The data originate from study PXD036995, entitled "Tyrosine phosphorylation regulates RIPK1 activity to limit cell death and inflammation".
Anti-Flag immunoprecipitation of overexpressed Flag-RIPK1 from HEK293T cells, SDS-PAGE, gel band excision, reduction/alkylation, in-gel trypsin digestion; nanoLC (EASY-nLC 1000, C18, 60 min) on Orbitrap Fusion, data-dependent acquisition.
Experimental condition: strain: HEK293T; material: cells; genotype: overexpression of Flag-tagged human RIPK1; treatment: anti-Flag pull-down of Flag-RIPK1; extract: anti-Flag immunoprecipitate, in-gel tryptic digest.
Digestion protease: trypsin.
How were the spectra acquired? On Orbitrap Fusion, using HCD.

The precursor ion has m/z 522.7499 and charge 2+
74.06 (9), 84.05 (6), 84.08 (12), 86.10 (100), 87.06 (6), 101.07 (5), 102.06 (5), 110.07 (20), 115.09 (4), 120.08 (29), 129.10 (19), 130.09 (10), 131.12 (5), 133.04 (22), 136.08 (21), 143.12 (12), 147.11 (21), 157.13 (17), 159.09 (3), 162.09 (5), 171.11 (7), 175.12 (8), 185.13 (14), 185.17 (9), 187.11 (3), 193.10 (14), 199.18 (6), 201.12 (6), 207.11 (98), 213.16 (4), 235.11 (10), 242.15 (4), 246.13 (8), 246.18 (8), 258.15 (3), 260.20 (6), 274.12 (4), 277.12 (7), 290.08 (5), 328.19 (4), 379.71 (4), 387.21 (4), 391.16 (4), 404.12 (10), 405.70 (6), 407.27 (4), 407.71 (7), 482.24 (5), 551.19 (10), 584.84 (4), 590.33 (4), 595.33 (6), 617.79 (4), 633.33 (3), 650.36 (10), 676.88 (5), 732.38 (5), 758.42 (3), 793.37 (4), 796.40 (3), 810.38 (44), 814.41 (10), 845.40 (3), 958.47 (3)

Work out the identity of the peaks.
- y1 +K, 147.11
- y2 +L, 260.20
- y3 +F, 407.27
- y5 +EN, 650.36
- y6 +C(+57.02), 810.38
- y6^2, 405.70
- b2 +SF, 235.11
- y1-H2O, 129.10
- y1-NH3, 130.09
- y5-NH3, 633.33
- a2, 207.11
- C(+57.02)E internal, 290.08
- C(+57.02)EN internal, 404.12
- FC(+57.02)EN internal, 551.19
- imm(E-H2O), 84.05
- imm(K-NH3), 84.08
- imm(L/I), 86.10
- imm(N), 87.06
- imm(E), 102.06
- imm(F), 120.08
- imm(C(cam)), 133.04

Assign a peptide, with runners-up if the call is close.
SFC(+57.02)ENFLK
ID confidence: near certain

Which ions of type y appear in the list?
y1, y2, y3, y5 and y6.

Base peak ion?
The ion observed at m/z 86.10 is imm(L/I). It represents the immonium ion of leucine or isoleucine.

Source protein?
Ubiquitin carboxyl-terminal hydrolase 24 (USP24, Q9UPU5), residues 1200 to 1207.